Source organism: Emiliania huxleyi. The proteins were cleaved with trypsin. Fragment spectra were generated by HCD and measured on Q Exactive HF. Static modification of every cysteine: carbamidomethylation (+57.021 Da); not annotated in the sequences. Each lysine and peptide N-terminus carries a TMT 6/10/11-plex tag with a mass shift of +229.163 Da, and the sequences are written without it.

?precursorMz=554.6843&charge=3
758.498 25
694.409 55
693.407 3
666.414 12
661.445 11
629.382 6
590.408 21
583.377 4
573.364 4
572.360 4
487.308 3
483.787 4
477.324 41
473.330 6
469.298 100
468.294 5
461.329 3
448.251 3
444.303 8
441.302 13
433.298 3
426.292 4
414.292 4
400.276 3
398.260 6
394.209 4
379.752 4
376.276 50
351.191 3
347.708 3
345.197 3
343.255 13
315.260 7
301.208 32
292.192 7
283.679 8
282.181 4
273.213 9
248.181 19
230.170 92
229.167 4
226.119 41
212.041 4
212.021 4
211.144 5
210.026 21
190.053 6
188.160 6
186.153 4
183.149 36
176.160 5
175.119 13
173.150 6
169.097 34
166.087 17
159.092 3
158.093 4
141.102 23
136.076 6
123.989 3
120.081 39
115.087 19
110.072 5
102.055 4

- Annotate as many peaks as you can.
  tag ion: 230.170
a1+: 273.213
LPA internal: 282.181
b1+: 301.208
y1+: 376.276
y5++: 379.752
PAPQ internal: 394.209
b2+: 398.260
a3+: 441.302
b3+: 469.298
y2+: 477.324
y3+: 590.408
y4+: 661.445
a5+: 666.414
b5+: 694.409
y5+: 758.498

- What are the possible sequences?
  APAPQPLPAITK 99%

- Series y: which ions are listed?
  y1, y2, y3, y4 and y5.

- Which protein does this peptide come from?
  Sugar phosphate transporter domain-containing protein (EMIHUDRAFT_416626, R1EVH3), residues 79 to 90 (not unique: other genes encoding it, 2).